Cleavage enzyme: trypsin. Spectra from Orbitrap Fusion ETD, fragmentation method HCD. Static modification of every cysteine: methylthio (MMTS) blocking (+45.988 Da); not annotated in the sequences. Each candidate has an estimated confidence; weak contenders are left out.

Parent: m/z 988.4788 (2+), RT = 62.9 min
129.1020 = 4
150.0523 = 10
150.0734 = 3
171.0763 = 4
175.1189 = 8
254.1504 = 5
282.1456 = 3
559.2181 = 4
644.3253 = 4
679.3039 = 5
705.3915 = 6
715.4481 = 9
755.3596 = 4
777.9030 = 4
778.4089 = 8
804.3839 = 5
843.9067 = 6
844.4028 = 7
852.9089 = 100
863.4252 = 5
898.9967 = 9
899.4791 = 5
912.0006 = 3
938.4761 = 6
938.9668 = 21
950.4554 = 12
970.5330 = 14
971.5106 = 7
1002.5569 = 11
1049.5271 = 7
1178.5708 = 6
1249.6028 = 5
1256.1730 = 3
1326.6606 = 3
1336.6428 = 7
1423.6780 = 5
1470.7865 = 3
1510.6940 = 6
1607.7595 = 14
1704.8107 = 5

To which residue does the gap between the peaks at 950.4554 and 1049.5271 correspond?
It works out to 99.0717, which fits valine (V) (residue mass 99.0684).

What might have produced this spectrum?
ASLPPSSSAEVSAIQCNIR
Estimated confidence: very high

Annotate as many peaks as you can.
y1 = 175.1189; y5 = 679.3039; y7 = 863.4252; y8 = 950.4554; y9 = 1049.5271; y10 = 1178.5708; y11 = 1249.6028; y12 = 1336.6428; y13 = 1423.6780; y14 = 1510.6940; y15 = 1607.7595; y15 2+ = 804.3839; y16 = 1704.8107; y16 2+ = 852.9089; y16-H2O 2+ = 843.9067; y16-NH3 2+ = 844.4028; b3-H2O = 254.1504; int PPS = 282.1456

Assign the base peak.
Assignment for m/z 852.9089: y16 2+, i.e. the last 16 residues (PPSSSAEVSAIQCNIR), charge 2+.

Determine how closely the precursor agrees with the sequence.
The m/z calculates to 988.4824, so the error is -3.7 ppm.